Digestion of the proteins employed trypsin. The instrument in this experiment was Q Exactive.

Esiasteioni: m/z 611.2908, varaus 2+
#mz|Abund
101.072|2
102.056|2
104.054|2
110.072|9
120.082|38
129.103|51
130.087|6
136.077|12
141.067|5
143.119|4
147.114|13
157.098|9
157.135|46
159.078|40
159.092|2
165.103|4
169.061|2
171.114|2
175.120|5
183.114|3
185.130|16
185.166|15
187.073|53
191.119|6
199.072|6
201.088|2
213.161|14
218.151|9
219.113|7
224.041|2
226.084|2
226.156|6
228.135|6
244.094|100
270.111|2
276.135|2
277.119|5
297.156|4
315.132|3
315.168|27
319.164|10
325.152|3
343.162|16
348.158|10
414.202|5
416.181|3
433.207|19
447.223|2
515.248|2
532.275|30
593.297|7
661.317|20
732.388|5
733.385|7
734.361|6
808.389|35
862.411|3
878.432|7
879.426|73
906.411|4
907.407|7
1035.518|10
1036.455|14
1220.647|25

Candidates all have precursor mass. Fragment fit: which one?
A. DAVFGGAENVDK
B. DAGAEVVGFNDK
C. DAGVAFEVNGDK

The answer is C. The b and y ions that match come to 4 for A, 5 for B and 12 for C.

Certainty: very strong, 99%
Peak annotations: 102.056 -> E immonium; 120.082 -> F immonium; 129.103 -> y1-H2O; 130.087 -> y1-NH3; 143.119 -> int VA-CO; 147.114 -> y1; 157.098 -> int GV; 159.078 -> a2; 169.061 -> b2-H2O; 171.114 -> int VA; 187.073 -> b2; 191.119 -> int AF-CO; 219.113 -> int AF; 226.084 -> b3-H2O; 228.135 -> int AGV; 244.094 -> b3; 277.119 -> int FE; 315.168 -> a4; 319.164 -> y3; 325.152 -> b4-H2O; 343.162 -> b4; 348.158 -> int AFE; 414.202 -> b5; 416.181 -> y4-NH3; 433.207 -> y4; 515.248 -> y5-NH3; 532.275 -> y5; 661.317 -> y6; 808.389 -> y7; 879.426 -> y8; 1035.518 -> y10